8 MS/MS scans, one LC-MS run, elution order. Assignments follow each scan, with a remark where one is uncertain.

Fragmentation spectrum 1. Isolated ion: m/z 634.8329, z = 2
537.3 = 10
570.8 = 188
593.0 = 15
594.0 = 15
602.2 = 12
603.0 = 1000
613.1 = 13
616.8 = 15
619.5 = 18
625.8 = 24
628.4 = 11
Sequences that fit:
1. [+229.1629]-IIM[+15.9949]EQSM[+15.9949]R, likely
Ion assignments:
| m/z | ion |
|---|---|
| 625.8 | precursor-H2O(2+) |

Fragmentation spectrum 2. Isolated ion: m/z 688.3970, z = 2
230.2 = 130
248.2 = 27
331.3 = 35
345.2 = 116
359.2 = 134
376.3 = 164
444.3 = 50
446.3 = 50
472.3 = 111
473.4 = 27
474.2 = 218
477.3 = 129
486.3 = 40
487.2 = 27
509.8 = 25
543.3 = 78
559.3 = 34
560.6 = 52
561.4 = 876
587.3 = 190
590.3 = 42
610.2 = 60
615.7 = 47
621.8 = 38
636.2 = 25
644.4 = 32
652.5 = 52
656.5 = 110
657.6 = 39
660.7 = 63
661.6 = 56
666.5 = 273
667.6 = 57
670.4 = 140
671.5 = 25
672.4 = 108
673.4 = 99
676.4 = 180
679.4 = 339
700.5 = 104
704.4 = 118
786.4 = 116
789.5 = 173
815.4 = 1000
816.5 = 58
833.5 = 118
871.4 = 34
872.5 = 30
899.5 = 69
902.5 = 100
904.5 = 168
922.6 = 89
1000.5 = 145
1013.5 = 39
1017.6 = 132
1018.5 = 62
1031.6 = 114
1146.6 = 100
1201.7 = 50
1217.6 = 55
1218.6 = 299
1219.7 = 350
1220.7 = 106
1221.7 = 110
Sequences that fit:
1. [+229.1629]-DEILDGQK[+229.1629], confident
Explained intensity: 53% | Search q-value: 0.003
Ion assignments:
| m/z | ion |
|---|---|
| 345.2 | b1 |
| 359.2 | y1-NH3 |
| 376.3 | y1 |
| 446.3 | a2 |
| 474.2 | b2 |
| 486.3 | y2-H2O |
| 543.3 | y3-H2O |
| 559.3 | a3 |
| 561.4 | y3 |
| 587.3 | b3 |
| 672.4 | a4 |
| 676.4 | y4 |
| 679.4 | precursor-H2O(2+) |
| 700.5 | b4 |
| 789.5 | y5 |
| 815.4 | b5 |
| 816.5 | b5 13C |
| 902.5 | y6 |
| 1000.5 | b7 |
| 1031.6 | y7 |

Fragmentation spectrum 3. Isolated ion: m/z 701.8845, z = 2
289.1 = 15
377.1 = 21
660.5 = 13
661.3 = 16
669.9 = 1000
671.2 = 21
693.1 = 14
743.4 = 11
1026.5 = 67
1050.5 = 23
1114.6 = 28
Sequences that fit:
1. [+229.1629]-M[+15.9949]PGELVLENR, probable
Explained intensity: 11% | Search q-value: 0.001
Ion assignments:
| m/z | ion |
|---|---|
| 289.1 | y2 |
| 377.1 | b1 |
| 743.4 | y6 |
| 1026.5 | y9 |
| 1114.6 | b8 |

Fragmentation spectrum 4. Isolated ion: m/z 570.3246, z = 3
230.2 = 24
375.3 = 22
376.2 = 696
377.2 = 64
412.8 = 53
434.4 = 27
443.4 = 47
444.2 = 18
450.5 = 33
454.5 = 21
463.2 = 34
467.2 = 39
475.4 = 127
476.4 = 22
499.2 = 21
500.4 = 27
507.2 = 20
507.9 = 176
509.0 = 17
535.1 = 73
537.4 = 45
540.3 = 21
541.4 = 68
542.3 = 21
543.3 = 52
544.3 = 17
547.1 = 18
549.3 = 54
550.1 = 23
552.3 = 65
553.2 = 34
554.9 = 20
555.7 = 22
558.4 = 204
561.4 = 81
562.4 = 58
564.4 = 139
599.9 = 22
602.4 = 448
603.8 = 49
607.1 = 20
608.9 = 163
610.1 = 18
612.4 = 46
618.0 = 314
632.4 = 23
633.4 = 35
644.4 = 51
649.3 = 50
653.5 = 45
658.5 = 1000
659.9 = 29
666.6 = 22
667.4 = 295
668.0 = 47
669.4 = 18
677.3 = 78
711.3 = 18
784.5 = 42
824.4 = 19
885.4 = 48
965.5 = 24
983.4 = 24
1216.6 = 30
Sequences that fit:
1. [+229.1629]-VLVAGDTM[+15.9949]DSVK[+229.1629], confident
Explained intensity: 64% | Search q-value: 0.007
Ion assignments:
| m/z | ion |
|---|---|
| 376.2 | y1 |
| 377.2 | y1 13C |
| 412.8 | y5(2+) |
| 443.4 | b7(2+) |
| 463.2 | y6(2+) |
| 475.4 | y2 |
| 476.4 | y2 13C |
| 507.9 | b8-H2O(2+) |
| 541.4 | b3 |
| 542.3 | b3 13C |
| 549.3 | y8(2+) |
| 564.4 | precursor-H2O(3+) |
| 608.9 | b10-H2O(2+) |
| 612.4 | b4 |
| 618.0 | b10(2+) |
| 658.5 | b11-H2O(2+) |
| 667.4 | b11(2+) |
| 669.4 | b5 |
| 677.3 | y4 |
| 784.5 | b6 |
| 885.4 | b7 |
| 1216.6 | b10-H2O |

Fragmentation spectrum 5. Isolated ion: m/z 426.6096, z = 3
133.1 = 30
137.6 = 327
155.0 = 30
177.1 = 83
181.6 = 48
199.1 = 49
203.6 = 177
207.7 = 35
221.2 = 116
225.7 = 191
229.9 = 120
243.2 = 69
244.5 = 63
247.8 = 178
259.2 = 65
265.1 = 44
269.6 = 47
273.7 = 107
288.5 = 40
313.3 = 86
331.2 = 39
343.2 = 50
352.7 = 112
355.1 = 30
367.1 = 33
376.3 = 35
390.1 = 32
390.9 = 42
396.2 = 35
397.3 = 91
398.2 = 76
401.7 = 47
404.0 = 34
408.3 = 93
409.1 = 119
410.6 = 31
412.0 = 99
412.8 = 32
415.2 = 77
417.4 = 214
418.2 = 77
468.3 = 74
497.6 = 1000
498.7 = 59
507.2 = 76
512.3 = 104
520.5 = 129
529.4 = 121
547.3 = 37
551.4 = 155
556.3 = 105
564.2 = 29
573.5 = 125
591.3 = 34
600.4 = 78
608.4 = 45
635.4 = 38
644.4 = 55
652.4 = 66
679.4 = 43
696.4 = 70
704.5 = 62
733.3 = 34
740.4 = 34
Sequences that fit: unassigned

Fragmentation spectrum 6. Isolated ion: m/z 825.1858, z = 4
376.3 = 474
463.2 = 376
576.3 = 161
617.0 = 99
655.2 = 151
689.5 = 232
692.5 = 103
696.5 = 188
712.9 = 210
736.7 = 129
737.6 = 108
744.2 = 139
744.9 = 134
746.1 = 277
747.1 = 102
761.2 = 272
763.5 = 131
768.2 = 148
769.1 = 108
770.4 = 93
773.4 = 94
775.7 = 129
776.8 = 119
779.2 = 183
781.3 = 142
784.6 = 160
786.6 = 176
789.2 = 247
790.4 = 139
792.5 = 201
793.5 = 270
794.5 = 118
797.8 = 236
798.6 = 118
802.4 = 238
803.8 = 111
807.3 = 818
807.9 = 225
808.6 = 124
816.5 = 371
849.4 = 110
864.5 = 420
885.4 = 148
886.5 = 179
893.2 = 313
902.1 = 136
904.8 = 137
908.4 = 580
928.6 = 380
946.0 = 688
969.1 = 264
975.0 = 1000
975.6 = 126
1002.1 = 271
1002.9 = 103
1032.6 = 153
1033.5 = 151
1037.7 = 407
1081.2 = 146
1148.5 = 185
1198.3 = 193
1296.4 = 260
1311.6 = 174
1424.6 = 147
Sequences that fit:
1. [+229.1629]-VDLTQVM[+15.9949]DDEVFM[+15.9949]AFASYATIILSK[+229.1629], probable
Explained intensity: 29% | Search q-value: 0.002
Ion assignments:
| m/z | ion |
|---|---|
| 376.3 | y1 |
| 463.2 | y2 |
| 576.3 | y3 |
| 689.5 | y4 |
| 784.6 | y5-H2O |
| 786.6 | b5 |
| 802.4 | y5 |
| 885.4 | b6 |
| 886.5 | y6-NH3 |
| 893.2 | b13(2+) |
| 904.8 | y14(2+) |
| 928.6 | b14(2+) |
| 1002.1 | b15(2+) |
| 1032.6 | b7 |
| 1037.7 | b16(2+) |
| 1081.2 | b17(2+) |
| 1198.3 | b19(2+) or y19-H2O(2+) |

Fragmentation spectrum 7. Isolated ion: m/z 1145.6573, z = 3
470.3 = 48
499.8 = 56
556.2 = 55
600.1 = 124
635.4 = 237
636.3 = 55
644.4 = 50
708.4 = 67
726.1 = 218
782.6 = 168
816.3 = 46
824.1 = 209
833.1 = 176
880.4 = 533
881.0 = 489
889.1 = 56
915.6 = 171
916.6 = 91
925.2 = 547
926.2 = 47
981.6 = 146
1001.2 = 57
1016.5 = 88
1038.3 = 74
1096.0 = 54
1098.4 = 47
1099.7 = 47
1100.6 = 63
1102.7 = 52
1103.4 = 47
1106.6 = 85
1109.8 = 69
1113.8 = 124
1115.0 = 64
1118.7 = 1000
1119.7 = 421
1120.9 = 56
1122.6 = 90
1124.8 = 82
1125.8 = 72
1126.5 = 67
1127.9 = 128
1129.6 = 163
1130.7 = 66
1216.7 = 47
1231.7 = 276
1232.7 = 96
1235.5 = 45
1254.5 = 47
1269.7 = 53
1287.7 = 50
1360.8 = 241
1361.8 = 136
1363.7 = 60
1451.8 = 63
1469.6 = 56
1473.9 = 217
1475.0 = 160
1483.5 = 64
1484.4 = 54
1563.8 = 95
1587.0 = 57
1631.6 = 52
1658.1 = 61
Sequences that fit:
1. [+229.1629]-GGVEDEVTLSAYITIALLEIPLTVTHPVVR, confident
Explained intensity: 67% | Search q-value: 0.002
Ion assignments:
| m/z | ion |
|---|---|
| 470.3 | y4 |
| 708.4 | y6 |
| 726.1 | b12(2+) |
| 782.6 | b13(2+) |
| 816.3 | b6 |
| 833.1 | b14(2+) |
| 880.4 | b15-H2O(2+) |
| 915.6 | b7 |
| 916.6 | b7 13C |
| 925.2 | b16(2+) |
| 981.6 | b17(2+) |
| 1016.5 | b8 |
| 1038.3 | b18(2+) |
| 1100.6 | y10-H2O |
| 1102.7 | b19(2+) |
| 1118.7 | y10 |
| 1119.7 | y10 13C |
| 1129.6 | b9 |
| 1130.7 | b9 13C |
| 1216.7 | b10 |
| 1231.7 | y11 |
| 1232.7 | y11 13C |
| 1269.7 | b11-H2O |
| 1287.7 | b11 |
| 1360.8 | y12 |
| 1361.8 | y12 13C |
| 1473.9 | y13 |
| 1475.0 | y13 13C |
| 1483.5 | b26(2+) |
| 1563.8 | b13 |
| 1587.0 | y14 |
| 1658.1 | y15 |

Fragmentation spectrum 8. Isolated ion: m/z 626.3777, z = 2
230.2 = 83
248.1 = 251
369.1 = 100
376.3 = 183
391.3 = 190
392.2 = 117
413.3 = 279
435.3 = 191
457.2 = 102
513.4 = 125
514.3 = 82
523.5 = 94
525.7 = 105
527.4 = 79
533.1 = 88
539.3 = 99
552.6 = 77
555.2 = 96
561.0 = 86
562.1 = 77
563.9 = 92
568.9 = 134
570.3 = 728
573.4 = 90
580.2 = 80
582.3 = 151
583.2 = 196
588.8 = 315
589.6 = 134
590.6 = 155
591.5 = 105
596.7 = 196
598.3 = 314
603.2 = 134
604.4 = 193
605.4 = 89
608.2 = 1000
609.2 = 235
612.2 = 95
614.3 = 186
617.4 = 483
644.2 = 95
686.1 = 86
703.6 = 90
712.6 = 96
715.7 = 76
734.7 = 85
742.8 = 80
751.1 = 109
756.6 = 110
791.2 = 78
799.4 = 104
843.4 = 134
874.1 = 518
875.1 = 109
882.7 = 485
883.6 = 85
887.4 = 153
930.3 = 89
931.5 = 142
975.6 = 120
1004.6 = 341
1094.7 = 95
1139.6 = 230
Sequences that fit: unassigned

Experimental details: The analysed material came from Homo sapiens. Protein digestion was performed with trypsin. Fragment spectra were generated by CID and measured on Orbitrap Fusion Lumos. Expect fragment mass errors of up to 0.5 m/z.